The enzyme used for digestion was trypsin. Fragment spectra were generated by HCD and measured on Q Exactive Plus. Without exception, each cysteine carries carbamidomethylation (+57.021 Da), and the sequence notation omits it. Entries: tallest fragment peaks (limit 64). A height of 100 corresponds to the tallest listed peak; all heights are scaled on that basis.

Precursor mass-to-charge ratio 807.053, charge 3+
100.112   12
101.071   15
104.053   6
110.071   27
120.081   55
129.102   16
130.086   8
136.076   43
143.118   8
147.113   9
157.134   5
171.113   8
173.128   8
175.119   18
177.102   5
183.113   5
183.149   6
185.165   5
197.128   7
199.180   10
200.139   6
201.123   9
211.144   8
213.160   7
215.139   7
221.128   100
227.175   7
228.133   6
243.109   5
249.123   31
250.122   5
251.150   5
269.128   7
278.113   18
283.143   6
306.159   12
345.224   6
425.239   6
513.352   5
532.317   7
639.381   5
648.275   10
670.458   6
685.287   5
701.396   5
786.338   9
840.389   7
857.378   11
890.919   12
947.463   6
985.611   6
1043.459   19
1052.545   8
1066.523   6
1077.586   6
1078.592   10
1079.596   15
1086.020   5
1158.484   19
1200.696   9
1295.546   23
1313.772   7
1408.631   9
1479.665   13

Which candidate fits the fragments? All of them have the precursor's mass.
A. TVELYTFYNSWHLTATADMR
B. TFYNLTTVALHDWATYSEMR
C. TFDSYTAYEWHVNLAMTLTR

B - TFYNLTTVALHDWATYSEMR. A count of matched b and y ions gives 3 for A, 16 for B and 4 for C.

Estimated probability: 99%
Annotation: {"imm. M": 104.053, "imm. H": 110.071, "imm. F": 120.081, "imm. Y": 136.076, "int(VA-CO)": 143.118, "int(VA)": 171.113, "int(TV-CO)": 173.128, "y1": 175.119, "int(TV-H2O)": 183.113, "int(LT-H2O)": 197.128, "int(NL-CO)": 200.139, "int(TV)": 201.123, "int(LT)": 215.139, "a2": 221.128, "int(NL)": 228.133, "b2": 249.123, "int(LH)": 251.150, "int(YN)": 278.113, "y2": 306.159, "y10^2": 648.275, "y5": 685.287, "y6": 786.338, "y14^2": 840.389, "y7": 857.378, "y15^2": 890.919, "y16^2": 947.463, "y8": 1043.459, "y18^2": 1086.020, "y9": 1158.484, "y10": 1295.546, "y11": 1408.631, "y12": 1479.665}